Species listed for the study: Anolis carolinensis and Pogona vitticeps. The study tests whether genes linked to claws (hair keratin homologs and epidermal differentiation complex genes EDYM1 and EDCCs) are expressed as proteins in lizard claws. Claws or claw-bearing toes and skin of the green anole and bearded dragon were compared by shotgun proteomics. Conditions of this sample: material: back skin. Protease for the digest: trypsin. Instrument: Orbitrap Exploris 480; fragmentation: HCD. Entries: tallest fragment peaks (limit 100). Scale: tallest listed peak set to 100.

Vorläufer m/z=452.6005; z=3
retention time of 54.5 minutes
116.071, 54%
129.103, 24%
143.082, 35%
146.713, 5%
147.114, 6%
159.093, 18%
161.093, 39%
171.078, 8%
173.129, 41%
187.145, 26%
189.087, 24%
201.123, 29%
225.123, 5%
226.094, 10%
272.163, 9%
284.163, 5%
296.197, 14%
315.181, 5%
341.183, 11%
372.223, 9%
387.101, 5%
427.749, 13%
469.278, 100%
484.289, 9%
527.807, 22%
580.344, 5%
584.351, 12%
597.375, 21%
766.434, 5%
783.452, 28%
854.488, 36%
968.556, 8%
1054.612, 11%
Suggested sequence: STISLAWKPPQK
Match probability: 0.90
Formula: C63H102N16O17
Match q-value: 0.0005
From protein: Titin (TTN, A0ABM5EUM0)
Position in protein: 17795-17806
Species: Pogona vitticeps
Measured neutral mass: 1354.780 Da
Order not fixed by the main ion series: S1-T2, P10-Q11
Labelled peaks:
469.278: y4
173.129: IS-CO internal
161.093: a2
854.488: y7
201.123: IS internal
783.452: y6
129.103: y1-H2O
189.087: b2
527.807: y9(2+)
597.375: y5
159.093: Imm-W
427.749: y7(2+)
584.351: y10(2+)
1054.612: y9
484.289: y8(2+)
372.223: y3
272.163: SLA internal
171.078: b2-H2O
147.114: y1
766.434: y6-NH3
315.181: WK internal
580.344: y5-NH3
284.163: b3-H2O